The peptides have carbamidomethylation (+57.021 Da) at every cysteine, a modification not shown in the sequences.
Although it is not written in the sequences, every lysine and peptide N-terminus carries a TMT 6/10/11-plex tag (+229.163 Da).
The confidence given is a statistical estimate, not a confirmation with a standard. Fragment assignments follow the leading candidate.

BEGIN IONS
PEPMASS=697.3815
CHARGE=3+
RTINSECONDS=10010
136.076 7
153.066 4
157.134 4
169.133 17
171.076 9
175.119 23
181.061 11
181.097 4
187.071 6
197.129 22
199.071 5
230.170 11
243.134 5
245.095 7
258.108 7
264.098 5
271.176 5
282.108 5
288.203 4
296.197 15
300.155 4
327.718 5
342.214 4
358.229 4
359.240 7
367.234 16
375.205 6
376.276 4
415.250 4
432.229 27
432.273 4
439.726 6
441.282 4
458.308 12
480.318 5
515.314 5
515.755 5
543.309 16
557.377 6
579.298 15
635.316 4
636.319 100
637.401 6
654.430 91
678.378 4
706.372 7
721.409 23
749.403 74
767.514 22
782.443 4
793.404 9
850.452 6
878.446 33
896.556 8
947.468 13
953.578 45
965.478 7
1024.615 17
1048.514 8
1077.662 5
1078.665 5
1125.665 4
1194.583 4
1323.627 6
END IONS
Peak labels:
| m/z | ion |
|---|---|
| 175.119 | y1 |
| 288.203 | y2 |
| 359.240 | y3 |
| 458.308 | y4 |
| 557.377 | y5 |
| 654.430 | y6 |
| 327.718 | y6++ |
| 767.514 | y7 |
| 896.556 | y8 |
| 953.578 | y9 |
| 1024.615 | y10 |
| 1125.665 | y11 |
| 432.229 | b2 |
| 579.298 | b3 |
| 636.319 | b4 |
| 749.403 | b5 |
| 878.446 | b6 |
| 965.478 | b7 |
| 1194.583 | b10 |
| 1323.627 | b11 |
| 271.176 | y2-NH3 |
| 342.214 | y3-NH3 |
| 441.282 | y4-NH3 |
| 637.401 | y6-NH3 |
| 947.468 | b7-H2O |
| 1048.514 | b8-H2O |
| 721.409 | a5 |
| 850.452 | a6 |
| 169.133 | internal PV-CO |
| 187.071 | internal GE |
| 197.129 | internal PV |
| 243.134 | internal LE |
| 258.108 | internal AGE |
| 296.197 | internal PVV |
| 300.155 | internal GLE |
| 367.234 | internal PVVA |
| 480.318 | internal PVVAI |
| 230.170 | intact tag |
ID: SDFGLESTAGEIPVVAIR 0.99
Modified residues: only the fixed ones
Molecular formula: C90[13C]4H153N22[15N]O30
Theoretical neutral mass: 2089.1258 Da
Bond coverage: 16 of 17
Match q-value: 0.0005
Species: Homo sapiens
Precursor neutral mass: 2089.123 Da
Peptide ends: one end was not made by the enzyme
Residues whose order the peaks leave open: S1-D2

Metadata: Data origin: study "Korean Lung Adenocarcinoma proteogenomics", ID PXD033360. Organism of origin: Homo sapiens. Sample conditions: material: lung tissue; clinical group: never-smoker lung adenocarcinoma without EGFR or ALK alteration; extract: tryptic peptides, high-pH reversed-phase fraction, global proteome; fraction: 10. Proteins were cut into peptides with trypsin. Acquisition details: instrument Q Exactive, fragmentation HCD.